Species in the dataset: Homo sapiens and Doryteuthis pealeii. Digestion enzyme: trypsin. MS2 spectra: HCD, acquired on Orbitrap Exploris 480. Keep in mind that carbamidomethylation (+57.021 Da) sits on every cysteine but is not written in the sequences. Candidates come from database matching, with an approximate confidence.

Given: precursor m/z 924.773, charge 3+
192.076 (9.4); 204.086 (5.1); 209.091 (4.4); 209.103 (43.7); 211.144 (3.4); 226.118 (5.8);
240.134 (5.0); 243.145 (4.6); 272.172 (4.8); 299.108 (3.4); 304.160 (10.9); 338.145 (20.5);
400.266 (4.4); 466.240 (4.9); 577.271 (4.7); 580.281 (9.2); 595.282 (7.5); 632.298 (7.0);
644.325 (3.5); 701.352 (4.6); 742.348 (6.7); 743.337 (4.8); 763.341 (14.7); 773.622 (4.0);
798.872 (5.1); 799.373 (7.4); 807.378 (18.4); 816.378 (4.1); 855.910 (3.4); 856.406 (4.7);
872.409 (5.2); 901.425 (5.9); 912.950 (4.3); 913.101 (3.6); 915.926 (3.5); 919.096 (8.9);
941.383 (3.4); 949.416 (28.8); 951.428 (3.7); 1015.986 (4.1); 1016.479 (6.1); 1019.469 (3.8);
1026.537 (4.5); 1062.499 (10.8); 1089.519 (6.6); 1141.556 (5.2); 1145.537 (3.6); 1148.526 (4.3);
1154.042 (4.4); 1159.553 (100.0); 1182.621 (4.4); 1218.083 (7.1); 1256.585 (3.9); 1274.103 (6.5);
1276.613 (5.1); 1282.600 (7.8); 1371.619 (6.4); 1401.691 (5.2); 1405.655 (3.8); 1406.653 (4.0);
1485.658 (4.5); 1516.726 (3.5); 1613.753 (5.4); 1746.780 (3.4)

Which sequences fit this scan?
AHEKEFGKVDDDNKPIWMQAEER
Conf.: very strong

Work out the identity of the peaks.
ion	m/z
y9	1159.55
b2	209.10
y7	949.42
b3	338.15
b14(2+)	807.38
y6	763.34
y2	304.16
y8	1062.50
y9(2+)	580.28
parent-NH3(3+)	919.10
y21(2+)	1282.60
b5	595.28
b7	799.37
y20(2+)	1218.08
y5	632.30
b6	742.35
y18(2+)	1089.52
y21-NH3(2+)	1274.10
b12	1371.62
y17(2+) 13C	1016.48
b14	1613.75
b10	1141.56
y11	1401.69
b14-NH3(2+)	798.87
b4	466.24
b13(2+)	743.34
b15(2+) 13C	856.41
b5-H2O	577.27
internal NK	243.15
y11(2+)	701.35
b13	1485.66
b9	1026.54
y19(2+)	1154.04
y13(2+)	816.38
y17(2+)	1015.99
b11	1256.59
y19-NH3(2+)	1145.54
y10(2+)	644.33
y12	1516.73
b15(2+)	855.91
internal PI	211.14
y14	1746.78

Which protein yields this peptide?
Kinesin light chain (P46825, Doryteuthis pealeii), residues 418 to 440.

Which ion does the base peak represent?
Peak m/z 1159.553 -> y9: the last 9 residues (PIWMQAEER), charge 1+.